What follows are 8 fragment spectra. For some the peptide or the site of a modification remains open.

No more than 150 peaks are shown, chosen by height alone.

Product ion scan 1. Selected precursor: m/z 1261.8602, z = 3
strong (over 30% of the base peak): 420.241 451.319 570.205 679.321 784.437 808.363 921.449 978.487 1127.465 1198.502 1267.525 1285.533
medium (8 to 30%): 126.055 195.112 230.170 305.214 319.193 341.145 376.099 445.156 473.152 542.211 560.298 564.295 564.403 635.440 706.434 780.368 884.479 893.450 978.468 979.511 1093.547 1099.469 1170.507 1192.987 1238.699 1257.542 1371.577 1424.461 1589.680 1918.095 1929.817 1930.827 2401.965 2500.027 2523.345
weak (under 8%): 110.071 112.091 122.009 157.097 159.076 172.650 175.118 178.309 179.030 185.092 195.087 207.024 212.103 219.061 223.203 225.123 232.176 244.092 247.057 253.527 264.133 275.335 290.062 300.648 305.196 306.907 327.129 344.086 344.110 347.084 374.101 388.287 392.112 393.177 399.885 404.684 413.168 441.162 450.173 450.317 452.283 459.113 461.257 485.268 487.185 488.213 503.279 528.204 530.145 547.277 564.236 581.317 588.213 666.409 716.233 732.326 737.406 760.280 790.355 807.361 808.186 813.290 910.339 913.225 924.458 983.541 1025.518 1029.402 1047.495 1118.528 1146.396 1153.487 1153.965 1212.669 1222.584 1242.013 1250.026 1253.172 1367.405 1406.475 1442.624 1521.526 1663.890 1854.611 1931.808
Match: [+304.2071]-DGSDELGC[+45.9877]ASPPPC[+45.9877]EPNEFAC[+45.9877]EN[+0.9840]GHC[+45.9877]ALK[+304.2071] (45%)
Fragment matches: 110.071 = immonium H, 157.097 = SP-CO internal, 159.076 = AS internal, 179.030 = GC[+45.9877]-CO internal, 185.092 = SP internal, 195.087 = GH internal, 195.112 = PP internal, 207.024 = GC[+45.9877] internal, 212.103 = PN internal, 219.061 = PC[+45.9877]-CO internal, 244.092 = NE internal, 247.057 = PC[+45.9877] internal, 305.214 = cleaved tag, 341.145 = EPN internal, 344.086 = GHC[+45.9877] internal, 344.110 = PPC[+45.9877] internal, 376.099 = PC[+45.9877]E internal, 420.241 = b1, 441.162 = PPPC[+45.9877] internal, 451.319 = y1, 459.113 = N[+0.9840]GHC[+45.9877] internal, 473.152 = PPC[+45.9877]E internal, 488.213 = PNEF internal, 547.277 = y7 2+, 564.295 = b3, 564.403 = y2, 570.205 = PPPC[+45.9877]E internal, 635.440 = y3, 679.321 = b4, 716.233 = PC[+45.9877]EPNE internal, 780.368 = a5, 784.437 = y4, 790.355 = b5-H2O, 808.363 = b5, 893.450 = a6, 921.449 = b6, 978.468 = b7, 1093.547 = y7, 1099.469 = a8, 1127.465 = b8, 1170.507 = a9, 1198.502 = b9, 1222.584 = y8, 1257.542 = a10, 1267.525 = b10-H2O, 1285.533 = b10, 1371.577 = y9, 1442.624 = y10, 1589.680 = y11, 1929.817 = y14, 1930.827 = y14 M+1, 2401.965 = y18

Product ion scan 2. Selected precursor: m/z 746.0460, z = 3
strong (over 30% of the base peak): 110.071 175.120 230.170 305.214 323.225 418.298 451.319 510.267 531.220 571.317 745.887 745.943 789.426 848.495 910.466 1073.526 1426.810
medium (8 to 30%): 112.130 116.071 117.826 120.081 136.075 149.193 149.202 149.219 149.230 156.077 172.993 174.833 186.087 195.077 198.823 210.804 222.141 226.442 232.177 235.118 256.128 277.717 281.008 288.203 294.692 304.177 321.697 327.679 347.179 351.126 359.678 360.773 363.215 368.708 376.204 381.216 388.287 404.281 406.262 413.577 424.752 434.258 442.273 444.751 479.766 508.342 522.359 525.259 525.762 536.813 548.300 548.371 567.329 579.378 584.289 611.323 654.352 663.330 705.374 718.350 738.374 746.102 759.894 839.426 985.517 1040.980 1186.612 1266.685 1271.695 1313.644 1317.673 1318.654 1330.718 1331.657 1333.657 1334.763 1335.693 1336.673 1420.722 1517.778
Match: (tmtpro)-HEM(ox)PPHIYAITDTAYR picked at isotope +1 (99%)
Fragment matches: 110.071 = immonium H, 136.075 = immonium Y, 175.120 = y1, 305.214 = cleaved tag, 359.678 = b3 2+, 442.273 = b1, 510.267 = y4, 525.259 = b6 2+, 525.762 = b6 2+ M+1, 571.317 = b2, 654.352 = b3-CH4SO, 663.330 = b8 2+, 718.350 = b3, 839.426 = y7, 910.466 = y8, 985.517 = b6-CH4SO, 1073.526 = y9, 1186.612 = y10, 1420.722 = y12, 1517.778 = y13

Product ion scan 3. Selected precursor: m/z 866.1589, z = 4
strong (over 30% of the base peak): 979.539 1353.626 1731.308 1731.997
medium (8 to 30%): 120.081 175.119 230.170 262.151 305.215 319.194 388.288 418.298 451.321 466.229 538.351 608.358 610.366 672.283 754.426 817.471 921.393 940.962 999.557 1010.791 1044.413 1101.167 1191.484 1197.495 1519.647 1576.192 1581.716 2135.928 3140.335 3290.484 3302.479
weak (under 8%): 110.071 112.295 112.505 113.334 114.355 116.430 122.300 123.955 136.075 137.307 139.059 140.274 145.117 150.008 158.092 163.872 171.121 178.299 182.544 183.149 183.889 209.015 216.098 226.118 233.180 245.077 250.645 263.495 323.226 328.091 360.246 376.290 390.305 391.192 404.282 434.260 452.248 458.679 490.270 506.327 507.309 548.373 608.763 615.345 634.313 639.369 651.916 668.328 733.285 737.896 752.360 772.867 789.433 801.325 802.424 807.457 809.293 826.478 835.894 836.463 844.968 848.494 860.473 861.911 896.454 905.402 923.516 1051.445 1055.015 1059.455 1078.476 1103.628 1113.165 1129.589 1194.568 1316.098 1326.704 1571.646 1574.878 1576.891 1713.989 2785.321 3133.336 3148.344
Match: (tmtpro)-ESK(tmtpro)EEDFYEDLDRFEEN(deam)GTQESR (75%) / (tmtpro)-ESK(tmtpro)EEDFYEDLDRFEENGTQ(deam)ESR (5%)
Fragment matches, assuming the first: 120.081 = immonium F, 136.075 = immonium Y, 158.092 = y1-NH3, 175.119 = y1, 262.151 = y2, 305.215 = cleaved tag, 391.192 = y3, 434.260 = b1, 861.911 = prec-NH3 4+, 921.393 = y8, 940.962 = b10 2+, 1055.015 = b12 2+, 1059.455 = y17-H2O 2+, 1197.495 = y10, 1326.704 = b6, 1353.626 = y11, 1581.716 = y13, 1731.308 = prec 2+, 2135.928 = y17, 2785.321 = b17

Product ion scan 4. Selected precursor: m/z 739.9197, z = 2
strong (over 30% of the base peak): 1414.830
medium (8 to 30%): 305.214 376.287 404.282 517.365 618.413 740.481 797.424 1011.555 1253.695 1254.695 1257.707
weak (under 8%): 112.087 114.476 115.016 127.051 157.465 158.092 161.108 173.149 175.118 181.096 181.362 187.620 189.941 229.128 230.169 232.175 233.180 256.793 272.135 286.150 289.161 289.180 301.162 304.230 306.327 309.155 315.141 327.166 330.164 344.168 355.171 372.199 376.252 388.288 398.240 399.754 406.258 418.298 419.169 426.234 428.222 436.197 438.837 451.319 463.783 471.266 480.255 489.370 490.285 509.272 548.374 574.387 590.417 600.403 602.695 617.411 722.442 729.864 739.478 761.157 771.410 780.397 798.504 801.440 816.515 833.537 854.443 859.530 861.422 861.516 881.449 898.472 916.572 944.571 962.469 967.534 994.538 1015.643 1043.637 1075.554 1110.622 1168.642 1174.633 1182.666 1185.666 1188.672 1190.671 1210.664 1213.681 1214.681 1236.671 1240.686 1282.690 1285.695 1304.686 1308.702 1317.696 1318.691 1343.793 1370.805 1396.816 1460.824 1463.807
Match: (tmtpro)-VLTPTQVM(ox)NR (99%)
Fragment matches: 112.087 = immonium R-NH3, 158.092 = y1-NH3, 175.118 = y1, 272.135 = y2-NH3, 289.161 = y2, 305.214 = cleaved tag, 309.155 = PTQ-H2O internal, 327.166 = PTQ internal, 372.199 = y3-CH4SO, 376.287 = a1, 404.282 = b1, 419.169 = y3-NH3, 426.234 = PTQV internal, 436.197 = y3, 471.266 = y4-CH4SO, 489.370 = a2, 517.365 = b2, 590.417 = a3, 600.403 = b3-H2O, 618.413 = b3, 797.424 = y7-CH4SO, 798.504 = b5-H2O, 816.515 = b5, 861.422 = y7, 898.472 = y8-CH4SO, 916.572 = a6, 944.571 = b6, 962.469 = y8, 1011.555 = y9-CH4SO, 1015.643 = a7, 1043.637 = b7, 1075.554 = y9, 1190.671 = b8

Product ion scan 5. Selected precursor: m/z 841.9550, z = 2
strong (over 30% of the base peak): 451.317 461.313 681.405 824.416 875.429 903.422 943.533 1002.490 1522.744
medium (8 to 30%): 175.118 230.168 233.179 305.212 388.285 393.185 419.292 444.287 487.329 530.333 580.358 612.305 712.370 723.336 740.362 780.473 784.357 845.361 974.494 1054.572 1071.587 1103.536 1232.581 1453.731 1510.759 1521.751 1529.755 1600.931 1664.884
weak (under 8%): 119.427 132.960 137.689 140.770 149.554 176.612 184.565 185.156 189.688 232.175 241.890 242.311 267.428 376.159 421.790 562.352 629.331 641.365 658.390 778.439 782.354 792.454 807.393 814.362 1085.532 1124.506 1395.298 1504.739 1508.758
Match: [+304.2071]-RC[+47.9847]QYVTEK[+304.2071] (40%)
Fragment matches: 305.212 = cleaved tag, 451.317 = y1, 461.313 = b1, 562.352 = y2-H2O, 580.358 = y2, 612.305 = b2, 681.405 = y3, 712.370 = a3, 723.336 = b3-NH3, 740.362 = b3, 780.473 = y4, 875.429 = a4, 903.422 = b4, 943.533 = y5, 974.494 = a5, 1002.490 = b5, 1054.572 = y6-NH3, 1071.587 = y6, 1085.532 = b6-H2O, 1103.536 = b6, 1232.581 = b7

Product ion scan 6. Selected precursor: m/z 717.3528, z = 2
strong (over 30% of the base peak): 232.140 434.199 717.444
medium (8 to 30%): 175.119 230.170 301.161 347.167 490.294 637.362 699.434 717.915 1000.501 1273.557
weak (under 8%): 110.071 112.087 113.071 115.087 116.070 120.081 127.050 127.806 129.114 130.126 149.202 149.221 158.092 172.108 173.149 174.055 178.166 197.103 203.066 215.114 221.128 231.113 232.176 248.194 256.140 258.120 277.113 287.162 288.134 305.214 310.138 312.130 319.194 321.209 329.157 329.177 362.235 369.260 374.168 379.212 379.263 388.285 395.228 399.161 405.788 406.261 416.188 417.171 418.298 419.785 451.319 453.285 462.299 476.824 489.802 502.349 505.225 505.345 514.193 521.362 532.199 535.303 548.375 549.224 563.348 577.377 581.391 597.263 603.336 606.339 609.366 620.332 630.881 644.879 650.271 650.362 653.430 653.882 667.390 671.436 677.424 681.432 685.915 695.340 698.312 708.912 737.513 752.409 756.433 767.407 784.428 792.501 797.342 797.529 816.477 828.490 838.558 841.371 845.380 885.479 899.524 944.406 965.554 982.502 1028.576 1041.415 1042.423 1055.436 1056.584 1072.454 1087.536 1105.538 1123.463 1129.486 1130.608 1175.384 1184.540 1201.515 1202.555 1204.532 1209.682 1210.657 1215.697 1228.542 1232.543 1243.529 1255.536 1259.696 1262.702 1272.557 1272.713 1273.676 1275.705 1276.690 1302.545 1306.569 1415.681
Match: (tmtpro)-GQFFTDSN(deam)GR (99%)
Fragment matches: 112.087 = immonium R-NH3, 120.081 = immonium F, 129.114 = immonium R, 158.092 = y1-NH3, 175.119 = y1, 203.066 = DS internal, 215.114 = y2-NH3, 232.140 = y2, 305.214 = cleaved tag, 329.157 = y3-H2O, 347.167 = y3, 362.235 = b1, 416.188 = y4-H2O, 417.171 = y4-NH3, 434.199 = y4, 462.299 = a2, 490.294 = b2, 532.199 = y5-NH3, 549.224 = y5, 609.366 = a3, 620.332 = b3-NH3, 637.362 = b3, 650.271 = y6, 756.433 = a4, 767.407 = b4-NH3, 784.428 = b4, 797.342 = y7, 885.479 = b5, 944.406 = y8, 982.502 = b6-H2O, 1000.501 = b6, 1055.436 = y9-NH3, 1087.536 = b7, 1202.555 = b8

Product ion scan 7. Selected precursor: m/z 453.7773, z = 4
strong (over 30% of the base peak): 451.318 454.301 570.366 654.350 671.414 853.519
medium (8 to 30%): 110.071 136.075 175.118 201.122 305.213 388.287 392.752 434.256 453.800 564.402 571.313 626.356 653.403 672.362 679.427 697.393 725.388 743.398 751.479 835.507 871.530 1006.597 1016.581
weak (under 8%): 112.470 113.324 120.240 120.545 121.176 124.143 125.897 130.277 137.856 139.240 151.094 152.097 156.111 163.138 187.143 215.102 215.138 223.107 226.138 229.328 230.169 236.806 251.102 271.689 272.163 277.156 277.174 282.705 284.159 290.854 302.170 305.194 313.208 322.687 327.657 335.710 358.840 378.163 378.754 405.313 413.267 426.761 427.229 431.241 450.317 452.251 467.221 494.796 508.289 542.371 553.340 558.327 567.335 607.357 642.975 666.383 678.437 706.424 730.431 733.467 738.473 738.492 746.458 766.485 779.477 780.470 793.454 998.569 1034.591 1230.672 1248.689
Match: K(tmtpro)HTLSYVDIK(tmtpro) (98%)
Fragment matches: 110.071 = immonium H, 136.075 = immonium Y, 187.143 = TL-CO internal, 201.122 = LS internal, 215.102 = VD internal, 215.138 = TL internal, 223.107 = SY-CO internal, 251.102 = SY internal, 277.174 = b2-NH3 2+, 282.705 = y2 2+, 284.159 = TLS-H2O internal, 302.170 = TLS internal, 305.213 = cleaved tag, 378.163 = YVD internal, 392.752 = b4 2+, 405.313 = a1, 451.318 = y1, 542.371 = a2, 553.340 = b2-NH3, 558.327 = b7-H2O 2+, 564.402 = y2, 567.335 = b7 2+, 570.366 = b2, 653.403 = b3-H2O, 671.414 = b3, 679.427 = y3, 766.485 = b4-H2O, 853.519 = b5-H2O, 871.530 = b5, 1006.597 = a6, 1016.581 = b6-H2O, 1034.591 = b6, 1230.672 = b8-H2O, 1248.689 = b8

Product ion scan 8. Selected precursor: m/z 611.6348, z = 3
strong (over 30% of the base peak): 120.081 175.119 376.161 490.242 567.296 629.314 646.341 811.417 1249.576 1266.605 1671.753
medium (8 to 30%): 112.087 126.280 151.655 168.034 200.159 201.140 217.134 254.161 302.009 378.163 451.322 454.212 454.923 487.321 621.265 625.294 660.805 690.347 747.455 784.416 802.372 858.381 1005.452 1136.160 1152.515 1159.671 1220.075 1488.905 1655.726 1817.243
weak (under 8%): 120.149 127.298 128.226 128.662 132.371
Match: [+304.2071]-C[+45.9877]LPFFNDRPW[+31.9898]R (40%)
Fragment matches: 112.087 = immonium R-NH3, 120.081 = immonium F, 175.119 = y1, 254.161 = RP internal, 376.161 = y2-NH3, 454.212 = b1, 490.242 = y3, 567.296 = b2, 621.265 = PFFND internal, 625.294 = y9-NH3 2+, 629.314 = y4-NH3, 646.341 = y4, 690.347 = y10 2+, 811.417 = b4, 858.381 = y6-NH3, 1005.452 = y7-NH3, 1152.515 = y8-NH3, 1249.576 = y9-NH3, 1266.605 = y9

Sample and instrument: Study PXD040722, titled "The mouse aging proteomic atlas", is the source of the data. The sample under study is from Mus musculus. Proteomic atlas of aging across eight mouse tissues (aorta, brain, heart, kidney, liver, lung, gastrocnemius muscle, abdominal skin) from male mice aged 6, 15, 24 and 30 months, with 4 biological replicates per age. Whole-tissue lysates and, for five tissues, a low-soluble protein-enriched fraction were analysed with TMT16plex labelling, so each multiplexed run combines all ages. Digested with trypsin. Acquisition was done on Orbitrap Fusion Lumos.